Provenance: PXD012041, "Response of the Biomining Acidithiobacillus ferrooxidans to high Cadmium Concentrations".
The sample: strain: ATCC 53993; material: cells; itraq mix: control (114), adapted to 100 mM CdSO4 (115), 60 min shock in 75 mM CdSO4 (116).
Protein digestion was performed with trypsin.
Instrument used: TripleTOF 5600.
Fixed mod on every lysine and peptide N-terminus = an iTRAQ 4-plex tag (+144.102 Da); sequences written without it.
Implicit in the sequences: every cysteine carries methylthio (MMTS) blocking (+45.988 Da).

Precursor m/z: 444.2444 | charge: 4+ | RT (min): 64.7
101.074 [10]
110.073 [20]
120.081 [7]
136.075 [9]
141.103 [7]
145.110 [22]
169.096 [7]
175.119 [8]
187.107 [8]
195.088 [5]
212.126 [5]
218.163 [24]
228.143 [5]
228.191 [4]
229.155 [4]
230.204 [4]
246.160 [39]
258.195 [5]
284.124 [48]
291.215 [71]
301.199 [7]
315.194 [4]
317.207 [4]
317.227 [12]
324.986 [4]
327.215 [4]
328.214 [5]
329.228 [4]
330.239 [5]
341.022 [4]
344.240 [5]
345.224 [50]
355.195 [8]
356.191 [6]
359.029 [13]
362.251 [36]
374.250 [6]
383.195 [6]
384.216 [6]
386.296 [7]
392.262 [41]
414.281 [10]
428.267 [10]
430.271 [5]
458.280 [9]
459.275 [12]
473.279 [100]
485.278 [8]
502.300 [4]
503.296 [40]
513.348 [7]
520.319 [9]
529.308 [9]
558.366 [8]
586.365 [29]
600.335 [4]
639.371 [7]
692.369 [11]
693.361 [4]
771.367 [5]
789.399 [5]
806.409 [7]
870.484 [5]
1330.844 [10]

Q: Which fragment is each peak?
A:
- y1 +K, 291.215
- y2 +T, 392.262
- y3 +Q, 520.319
- y5 +GD, 692.369
- y6 +N, 806.409
- b1 +T, 246.160
- b2 +V, 345.224
- b3 +Q, 473.279
- b4 +L, 586.365
- y2-H2O, 374.250
- y3-NH3, 503.296
- b2-H2O, 327.215
- a1, 218.163
- a2, 317.227
- int(PA-CO), 141.103
- int(PA), 169.096
- int(PAD), 284.124
- tag ion, 145.110

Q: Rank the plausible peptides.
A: TVQLPADVNGDQTK
Match probability: 99%

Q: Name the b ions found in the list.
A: b1, b2, b3 and b4.

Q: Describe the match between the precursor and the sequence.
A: The m/z should be 444.2451 in theory, so the error is -1.5 ppm.

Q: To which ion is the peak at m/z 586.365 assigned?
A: m/z: 586.365 | Ion: b4 | Description: the first 4 residues (TVQL), charge 1+